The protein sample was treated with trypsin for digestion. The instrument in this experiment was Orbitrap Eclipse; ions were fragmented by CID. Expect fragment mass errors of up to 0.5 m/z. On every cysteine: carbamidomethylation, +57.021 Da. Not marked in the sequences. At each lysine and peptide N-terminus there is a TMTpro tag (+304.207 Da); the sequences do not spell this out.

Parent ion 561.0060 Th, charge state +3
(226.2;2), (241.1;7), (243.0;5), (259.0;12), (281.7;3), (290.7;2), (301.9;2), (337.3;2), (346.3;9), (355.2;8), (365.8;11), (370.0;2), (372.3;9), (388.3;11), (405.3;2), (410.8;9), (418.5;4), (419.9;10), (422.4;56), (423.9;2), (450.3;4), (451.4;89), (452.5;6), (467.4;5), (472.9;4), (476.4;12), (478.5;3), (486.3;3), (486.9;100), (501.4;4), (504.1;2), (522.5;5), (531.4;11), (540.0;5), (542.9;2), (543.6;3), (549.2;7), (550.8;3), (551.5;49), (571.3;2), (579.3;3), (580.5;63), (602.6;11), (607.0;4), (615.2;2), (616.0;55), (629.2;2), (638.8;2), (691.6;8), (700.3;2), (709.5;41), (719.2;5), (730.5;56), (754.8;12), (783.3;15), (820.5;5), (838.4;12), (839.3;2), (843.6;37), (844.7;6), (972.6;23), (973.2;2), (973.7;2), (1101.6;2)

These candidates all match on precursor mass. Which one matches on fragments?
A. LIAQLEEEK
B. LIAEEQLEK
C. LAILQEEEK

Answer A: LIAQLEEEK.

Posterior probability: 99%
Matched peaks:
486.9,b6^2
451.4,y1
580.5,y2
422.4,b5^2
730.5,b4
616.0,b8^2
551.5,b7^2
709.5,y3
843.6,b5
972.6,b6
476.4,y5^2
838.4,y4
531.4,b2
602.6,b3
365.8,b4^2
419.9,y4^2
410.8,y4-18^2
355.2,y3^2
844.7,b5+i
452.5,y1+i
820.5,y4-18
418.5,b1
607.0,b8-18^2
1101.6,b7
839.3,y4+i